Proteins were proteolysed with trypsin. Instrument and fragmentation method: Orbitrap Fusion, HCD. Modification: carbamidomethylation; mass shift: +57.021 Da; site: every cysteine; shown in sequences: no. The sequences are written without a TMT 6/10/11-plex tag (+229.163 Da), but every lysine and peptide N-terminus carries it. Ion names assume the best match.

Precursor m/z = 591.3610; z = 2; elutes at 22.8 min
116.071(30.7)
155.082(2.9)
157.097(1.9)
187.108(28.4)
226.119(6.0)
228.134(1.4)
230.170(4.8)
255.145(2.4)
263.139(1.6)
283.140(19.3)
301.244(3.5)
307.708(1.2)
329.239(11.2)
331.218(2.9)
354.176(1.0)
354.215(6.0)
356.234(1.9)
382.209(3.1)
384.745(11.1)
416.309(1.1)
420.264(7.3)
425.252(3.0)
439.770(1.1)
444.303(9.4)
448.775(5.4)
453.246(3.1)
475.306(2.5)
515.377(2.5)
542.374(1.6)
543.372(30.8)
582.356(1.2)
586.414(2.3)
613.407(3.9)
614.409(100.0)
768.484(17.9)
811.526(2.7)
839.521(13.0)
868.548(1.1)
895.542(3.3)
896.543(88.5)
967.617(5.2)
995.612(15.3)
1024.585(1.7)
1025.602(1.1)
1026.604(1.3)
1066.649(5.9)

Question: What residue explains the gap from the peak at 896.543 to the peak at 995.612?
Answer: For a gap of 99.069, the match is valine (V), with residue mass 99.068.

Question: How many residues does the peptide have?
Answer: Number of residues: 11.

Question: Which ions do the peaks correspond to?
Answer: 116.071 = y1, 187.108 = y2, 331.218 = b1, 444.303 = b2, 543.372 = b3, 614.409 = b4, 768.484 = b6, 839.521 = b7, 896.543 = b8, 995.612 = b9, 1066.649 = b10, 416.309 = a2, 515.377 = a3, 586.414 = a4, 811.526 = a7, 868.548 = a8, 967.617 = a9, 582.356 = parent-H2O(2+), 155.082 = PG internal, 157.097 = GV internal, 226.119 = APG internal, 228.134 = AGV internal, 283.140 = PGAG internal, 382.209 = PGAGV internal, 453.246 = PGAGVA internal, 230.170 = intact tag

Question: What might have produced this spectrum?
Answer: TLVAPGAGVAP
Conf.: 0.99